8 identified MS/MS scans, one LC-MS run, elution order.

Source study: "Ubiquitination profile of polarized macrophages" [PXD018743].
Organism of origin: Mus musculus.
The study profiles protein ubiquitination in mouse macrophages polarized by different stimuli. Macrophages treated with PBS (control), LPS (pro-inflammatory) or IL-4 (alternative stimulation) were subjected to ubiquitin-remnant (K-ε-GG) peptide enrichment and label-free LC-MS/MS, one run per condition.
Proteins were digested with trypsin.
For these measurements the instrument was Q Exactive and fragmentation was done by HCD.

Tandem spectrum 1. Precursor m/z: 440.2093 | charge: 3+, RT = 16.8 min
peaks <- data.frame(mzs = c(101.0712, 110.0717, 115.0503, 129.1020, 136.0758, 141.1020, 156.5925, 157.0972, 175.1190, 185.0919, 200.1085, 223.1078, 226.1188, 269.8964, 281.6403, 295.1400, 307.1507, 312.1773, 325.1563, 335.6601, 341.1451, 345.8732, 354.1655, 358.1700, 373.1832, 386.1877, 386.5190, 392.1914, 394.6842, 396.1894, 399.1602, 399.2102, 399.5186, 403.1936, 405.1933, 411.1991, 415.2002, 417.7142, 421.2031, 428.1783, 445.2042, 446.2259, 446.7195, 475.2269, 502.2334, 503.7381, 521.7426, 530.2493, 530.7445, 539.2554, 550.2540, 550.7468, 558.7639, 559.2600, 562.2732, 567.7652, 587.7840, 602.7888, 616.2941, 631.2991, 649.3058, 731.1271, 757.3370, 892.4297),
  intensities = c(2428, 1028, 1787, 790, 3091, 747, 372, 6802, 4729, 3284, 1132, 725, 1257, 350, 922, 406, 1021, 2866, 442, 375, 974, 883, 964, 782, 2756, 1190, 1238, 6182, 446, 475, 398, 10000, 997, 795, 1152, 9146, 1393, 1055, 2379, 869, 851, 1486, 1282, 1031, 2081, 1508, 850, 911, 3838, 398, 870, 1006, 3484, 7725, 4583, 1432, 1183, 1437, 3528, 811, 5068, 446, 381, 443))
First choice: SPQDK[+114.0429]SYSHR, firm, 99%
Observed mass: 1317.606 Da
Ions assigned: 101.0712 imm(Q), 110.0717 imm(H), 136.0758 imm(Y), 156.5925 y2^2, 157.0972 a2, 175.1190 y1, 185.0919 b2, 200.1085 y3^2, 226.1188 int PQ, 281.6403 y4^2, 295.1400 b3-H2O, 312.1773 y2, 325.1563 y5^2, 335.6601 b5^2, 341.1451 int PQD, 358.1700 int DK[+114.0429], 399.2102 y3, 411.1991 y9^3, 428.1783 b4, 445.2042 int DK[+114.0429]S, 446.2259 y6^2, 503.7381 y7^2, 558.7639 y8-H2O^2, 559.2600 y8-NH3^2, 562.2732 y4, 567.7652 y8^2, 616.2941 y9^2, 631.2991 y5-H2O, 649.3058 y5

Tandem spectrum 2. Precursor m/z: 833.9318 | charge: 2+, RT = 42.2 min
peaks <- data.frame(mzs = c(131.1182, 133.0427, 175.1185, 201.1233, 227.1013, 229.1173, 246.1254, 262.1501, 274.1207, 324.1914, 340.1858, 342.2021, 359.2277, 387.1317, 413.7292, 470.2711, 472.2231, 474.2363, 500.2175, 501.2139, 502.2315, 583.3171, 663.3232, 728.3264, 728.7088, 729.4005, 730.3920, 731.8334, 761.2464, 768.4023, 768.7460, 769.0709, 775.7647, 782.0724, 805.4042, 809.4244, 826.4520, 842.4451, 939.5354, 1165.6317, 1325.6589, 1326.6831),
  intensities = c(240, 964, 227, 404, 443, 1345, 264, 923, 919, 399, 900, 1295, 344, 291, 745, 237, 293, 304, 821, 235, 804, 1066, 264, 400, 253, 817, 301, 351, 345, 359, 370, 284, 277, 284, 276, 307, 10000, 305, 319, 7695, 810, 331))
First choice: EVLC[+57.0215]PELPPGSAK[+114.0429]R, firm, 99%
Observed mass: 1665.849 Da
Ions assigned: 133.0427 imm(C(cam)), 175.1185 y1, 201.1233 a2, 227.1013 int PE, 229.1173 b2, 246.1254 int LC[+57.0215]-CO, 274.1207 int LC[+57.0215], 324.1914 b3-H2O, 340.1858 int PEL, 342.2021 b3, 387.1317 int C[+57.0215]PE, 413.7292 y7^2, 470.2711 y8^2, 474.2363 a4, 500.2175 int LC[+57.0215]PE, 502.2315 b4, 583.3171 y10^2, 728.3264 b6, 729.4005 y6, 809.4244 y7-NH3, 826.4520 y7, 939.5354 y8, 1165.6317 y10, 1325.6589 y11

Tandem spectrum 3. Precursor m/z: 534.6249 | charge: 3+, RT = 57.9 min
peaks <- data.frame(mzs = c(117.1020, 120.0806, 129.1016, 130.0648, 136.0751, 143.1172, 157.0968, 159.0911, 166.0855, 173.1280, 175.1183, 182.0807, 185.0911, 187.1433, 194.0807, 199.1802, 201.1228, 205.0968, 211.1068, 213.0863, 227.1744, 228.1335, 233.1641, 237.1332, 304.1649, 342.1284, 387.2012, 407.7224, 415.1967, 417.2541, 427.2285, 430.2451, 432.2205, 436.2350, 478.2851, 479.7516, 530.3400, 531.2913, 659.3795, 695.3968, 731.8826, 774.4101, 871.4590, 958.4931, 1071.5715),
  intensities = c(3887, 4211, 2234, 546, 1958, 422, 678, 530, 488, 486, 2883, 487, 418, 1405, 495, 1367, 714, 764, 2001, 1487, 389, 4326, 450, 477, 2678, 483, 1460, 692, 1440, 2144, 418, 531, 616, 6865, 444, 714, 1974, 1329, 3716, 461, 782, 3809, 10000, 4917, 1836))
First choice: VQFGVLSPDELK[+114.0429]R, firm, 99%
Observed mass: 1600.853 Da
Ions assigned: 120.0806 imm(F), 129.1016 int GV-CO, 157.0968 int GV, 173.1280 int LS-CO, 175.1183 y1, 185.0911 int SP, 201.1228 int LS, 205.0968 int FG, 211.1068 b2-NH3, 213.0863 int PD, 228.1335 b2, 304.1649 int FGV, 342.1284 int PDE, 415.1967 b4-NH3, 417.2541 y2, 427.2285 y6-H2O^2, 432.2205 b4, 436.2350 y6^2, 479.7516 y7^2, 530.3400 y3, 531.2913 b5, 659.3795 y4, 774.4101 y5, 871.4590 y6, 958.4931 y7, 1071.5715 y8

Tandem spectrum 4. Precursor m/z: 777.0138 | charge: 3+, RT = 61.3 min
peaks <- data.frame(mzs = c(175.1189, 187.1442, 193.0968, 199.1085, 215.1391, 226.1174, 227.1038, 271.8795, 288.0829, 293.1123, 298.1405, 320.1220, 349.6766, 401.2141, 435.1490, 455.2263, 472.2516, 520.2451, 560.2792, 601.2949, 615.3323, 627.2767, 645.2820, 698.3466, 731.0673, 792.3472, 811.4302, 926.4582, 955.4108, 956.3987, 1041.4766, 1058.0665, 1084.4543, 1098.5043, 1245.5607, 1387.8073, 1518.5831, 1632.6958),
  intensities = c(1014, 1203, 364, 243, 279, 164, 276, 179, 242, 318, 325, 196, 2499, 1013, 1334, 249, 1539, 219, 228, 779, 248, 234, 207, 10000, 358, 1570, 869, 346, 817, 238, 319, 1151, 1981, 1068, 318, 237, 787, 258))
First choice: K[+114.0429]EDGTFYEFGDDIPEAPER, firm, 99%
Observed mass: 2328.020 Da
Ions assigned: 175.1189 y1, 199.1085 int PE-CO, 227.1038 int PE, 288.0829 int GDD, 293.1123 int YE, 298.1405 int PEA, 320.1220 int FGD, 349.6766 y6^2, 401.2141 y3, 435.1490 int FGDD, 455.2263 y4-NH3, 472.2516 y4, 601.2949 y5, 627.2767 b5-H2O, 645.2820 b5, 698.3466 y6, 792.3472 b6, 811.4302 y7, 926.4582 y8, 955.4108 b7, 956.3987 b16-NH3^2, 1041.4766 y9, 1084.4543 b8, 1098.5043 y10, 1245.5607 y11, 1518.5831 b12

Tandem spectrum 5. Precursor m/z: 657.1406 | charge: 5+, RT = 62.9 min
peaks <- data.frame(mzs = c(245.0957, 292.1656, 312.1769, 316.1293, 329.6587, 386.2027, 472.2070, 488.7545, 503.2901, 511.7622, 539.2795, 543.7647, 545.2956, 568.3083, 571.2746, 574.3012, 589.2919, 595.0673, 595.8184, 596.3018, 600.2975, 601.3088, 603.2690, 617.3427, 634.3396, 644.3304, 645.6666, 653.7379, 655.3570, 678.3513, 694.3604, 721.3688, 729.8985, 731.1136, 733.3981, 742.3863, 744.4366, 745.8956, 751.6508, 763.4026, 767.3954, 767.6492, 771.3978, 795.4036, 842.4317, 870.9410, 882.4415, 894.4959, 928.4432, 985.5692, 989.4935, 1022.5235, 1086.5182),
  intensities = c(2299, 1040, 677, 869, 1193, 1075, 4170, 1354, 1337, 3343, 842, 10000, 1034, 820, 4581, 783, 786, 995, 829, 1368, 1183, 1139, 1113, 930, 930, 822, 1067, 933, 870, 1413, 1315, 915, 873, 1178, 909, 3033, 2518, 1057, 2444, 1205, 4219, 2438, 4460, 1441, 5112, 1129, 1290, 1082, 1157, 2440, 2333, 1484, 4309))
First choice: NTSSNRPLSPHLTIYKWSLPM[+15.9949]ALSVC[+57.0215]HR, good, 90%
Observed mass: 3280.667 Da
Ions assigned: 245.0957 int PM[+15.9949], 292.1656 int YK, 312.1769 y2, 329.6587 y5^2, 386.2027 y6^2, 472.2070 y3, 511.7622 y9-CH4SO^2, 543.7647 y9^2, 568.3083 y10-CH4SO^2, 571.2746 y4, 596.3018 b11^2, 600.2975 y10^2, 644.3304 b12-NH3^2, 653.7379 prec-NH3^5, 694.3604 b13-H2O^2, 771.3978 y6, 842.4317 y7, 882.4415 y14^2, 989.4935 y16^2, 1022.5235 y9-CH4SO, 1086.5182 y9

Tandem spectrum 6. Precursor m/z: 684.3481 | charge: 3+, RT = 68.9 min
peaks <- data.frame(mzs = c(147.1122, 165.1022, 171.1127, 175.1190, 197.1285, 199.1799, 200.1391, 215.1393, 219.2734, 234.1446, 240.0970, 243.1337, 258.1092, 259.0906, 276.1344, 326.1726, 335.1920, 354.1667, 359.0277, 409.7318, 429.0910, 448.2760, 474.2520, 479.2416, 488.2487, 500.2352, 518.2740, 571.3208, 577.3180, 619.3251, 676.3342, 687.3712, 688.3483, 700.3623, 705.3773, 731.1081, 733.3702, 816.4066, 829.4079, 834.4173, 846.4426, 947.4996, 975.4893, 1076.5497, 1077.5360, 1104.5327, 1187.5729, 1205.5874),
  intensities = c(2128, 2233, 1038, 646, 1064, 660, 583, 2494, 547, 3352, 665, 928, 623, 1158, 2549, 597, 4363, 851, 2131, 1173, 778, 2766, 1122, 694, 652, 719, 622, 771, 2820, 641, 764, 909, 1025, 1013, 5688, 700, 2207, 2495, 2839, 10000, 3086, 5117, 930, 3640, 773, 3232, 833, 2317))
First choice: FQK[+114.0429]SAGLEEIEQELTSK, firm, 99%
Observed mass: 2050.022 Da
Ions assigned: 147.1122 y1, 171.1127 int GL, 197.1285 int LT-H2O, 215.1393 int LT, 234.1446 y2, 240.0970 int EQ-H2O, 243.1337 int LE, 258.1092 int EQ, 259.0906 int EE, 276.1344 b2, 335.1920 y3, 448.2760 y4, 474.2520 y8^2, 479.2416 b8-H2O^2, 488.2487 b8^2, 500.2352 int EIEQ, 518.2740 b3, 577.3180 y5, 676.3342 b5, 687.3712 y6-H2O, 688.3483 y12^2, 705.3773 y6, 733.3702 b6, 816.4066 y7-H2O, 829.4079 b7-NH3, 834.4173 y7, 846.4426 b7, 947.4996 y8, 975.4893 b8, 1076.5497 y9, 1104.5327 b9, 1187.5729 y10-H2O, 1205.5874 y10

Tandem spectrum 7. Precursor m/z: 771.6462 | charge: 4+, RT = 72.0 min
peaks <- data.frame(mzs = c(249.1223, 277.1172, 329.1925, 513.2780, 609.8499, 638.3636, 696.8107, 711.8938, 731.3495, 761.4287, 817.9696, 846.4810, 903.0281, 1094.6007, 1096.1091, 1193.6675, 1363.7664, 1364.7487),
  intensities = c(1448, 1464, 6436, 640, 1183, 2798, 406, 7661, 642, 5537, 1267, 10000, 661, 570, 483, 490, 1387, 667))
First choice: FEENK[+114.0429]MSANNLGIVFGPTLLRPPDGPR, good, 90%
Observed mass: 3082.556 Da
Ions assigned: 249.1223 a2, 277.1172 b2, 329.1925 y3, 609.8499 y11^2, 638.3636 y12^2, 696.8107 b11^2, 711.8938 y13^2, 761.4287 y14^2, 817.9696 y15^2, 846.4810 y16^2, 903.0281 y17^2, 1096.1091 y21^2

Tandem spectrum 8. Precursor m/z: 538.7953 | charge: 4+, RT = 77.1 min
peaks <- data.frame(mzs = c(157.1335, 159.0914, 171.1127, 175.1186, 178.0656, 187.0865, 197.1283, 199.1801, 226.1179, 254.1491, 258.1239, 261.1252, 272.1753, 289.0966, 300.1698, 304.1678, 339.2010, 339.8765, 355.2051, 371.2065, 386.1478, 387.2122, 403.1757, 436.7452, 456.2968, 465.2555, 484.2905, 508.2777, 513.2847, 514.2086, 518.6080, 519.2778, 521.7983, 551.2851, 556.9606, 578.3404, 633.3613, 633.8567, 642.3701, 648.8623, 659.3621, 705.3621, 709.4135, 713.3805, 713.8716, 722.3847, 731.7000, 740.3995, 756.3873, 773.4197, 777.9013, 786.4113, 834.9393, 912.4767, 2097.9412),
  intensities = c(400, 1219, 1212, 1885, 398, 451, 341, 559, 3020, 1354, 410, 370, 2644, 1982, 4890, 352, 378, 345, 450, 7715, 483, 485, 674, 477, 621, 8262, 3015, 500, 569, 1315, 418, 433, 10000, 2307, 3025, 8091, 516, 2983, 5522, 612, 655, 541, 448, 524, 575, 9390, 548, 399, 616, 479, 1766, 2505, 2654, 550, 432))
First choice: LWALPQC[+57.0215]QLLGVFTGHRR, firm, 99%
Observed mass: 2151.152 Da
Ions assigned: 159.0914 imm(W), 171.1127 int LG, 175.1186 y1, 226.1179 int PQ, 258.1239 int WA, 272.1753 a2, 289.0966 int QC[+57.0215], 300.1698 b2, 339.2010 int LPQ, 371.2065 b3, 386.1478 int PQC[+57.0215], 387.2122 y6^2, 436.7452 y7^2, 456.2968 a4, 465.2555 y8^2, 484.2905 b4, 508.2777 y4-NH3, 513.2847 y9-NH3^2, 514.2086 int PQC[+57.0215]Q, 521.7983 y9^2, 556.9606 y14^3, 578.3404 y10^2, 633.3613 y11-H2O^2, 633.8567 y11-NH3^2, 642.3701 y11^2, 713.3805 y12-H2O^2, 713.8716 y12-NH3^2, 722.3847 y12^2, 756.3873 y6-NH3, 773.4197 y6, 777.9013 y13-NH3^2, 786.4113 y13^2, 834.9393 y14^2, 912.4767 y8-NH3